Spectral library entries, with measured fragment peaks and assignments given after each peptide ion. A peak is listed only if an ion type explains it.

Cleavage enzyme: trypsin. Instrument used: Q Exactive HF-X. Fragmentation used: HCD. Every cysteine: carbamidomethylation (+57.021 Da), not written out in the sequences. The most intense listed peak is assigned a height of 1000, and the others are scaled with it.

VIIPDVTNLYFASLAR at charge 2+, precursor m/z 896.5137
120.082	116 "imm. F"
136.077	327 "imm. Y"
175.121	129 "y1"
185.167	483 "a2"
201.125	65 "int. VT"
213.090	166 "int. PD"
213.163	1000 "b2"
249.163	286 "int. LY-CO"
277.157	148 "int. LY"
312.159	214 "int. PDV"
326.246	100 "b3"
413.205	71 "int. PDVT"
517.316	89 "y5"
664.382	144 "y6"
733.895	373 "y13++"
790.431	143 "y14++"
827.451	336 "y7"
940.523	128 "y8"
1054.574	165 "y9"
1155.637	212 "y10"
1254.693	77 "y11"
1369.696	90 "y12"
1466.786	747 "y13"
Chance of being right: 0.99

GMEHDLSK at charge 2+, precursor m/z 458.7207
101.108	36 "imm. K"
102.057	104 "imm. E"
110.073	126 "imm. H"
129.104	1000 "y1-H2O"
130.088	228 "y1-NH3"
147.115	284 "y1"
161.076	444 "a2"
189.072	197 "b2"
216.137	78 "y2-H2O"
234.148	181 "y2"
249.099	41 "int. EH-H2O"
253.096	92 "int. HD"
267.113	61 "int. EH"
300.165	94 "y5++"
347.234	132 "y3"
355.681	205 "y6-H2O++"
364.130	62 "int. EHD-H2O"
364.686	89 "y6++"
382.141	91 "int. EHD"
430.208	125 "y7++"
449.715	48 "precursor-H2O++"
453.212	38 "int. HDLS"
455.174	52 "b4"
462.262	158 "y4"
570.206	178 "b5"
599.322	284 "y5"
683.288	104 "b6"
710.357	118 "y6-H2O"
728.367	318 "y6"
752.311	48 "b7-H2O"
770.322	74 "b7"
Chance of being right: 0.99

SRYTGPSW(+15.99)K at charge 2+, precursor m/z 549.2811
129.104	422 "y1-H2O"
130.088	210 "y1-NH3"
136.078	1000 "imm. Y"
147.115	363 "y1"
227.118	77 "b2-NH3"
331.180	124 "y2-H2O"
349.192	124 "y2"
508.257	41 "b4"
540.274	196 "precursor-H2O++"
540.768	237 "precursor-NH3++"
565.281	155 "b5"
590.303	52 "y5"
662.338	40 "b6"
721.372	88 "a7"
731.357	232 "b7-H2O"
749.368	322 "b7"
854.413	53 "y7"
923.448	120 "a8"
951.445	178 "b8"
Chance of being right: 0.90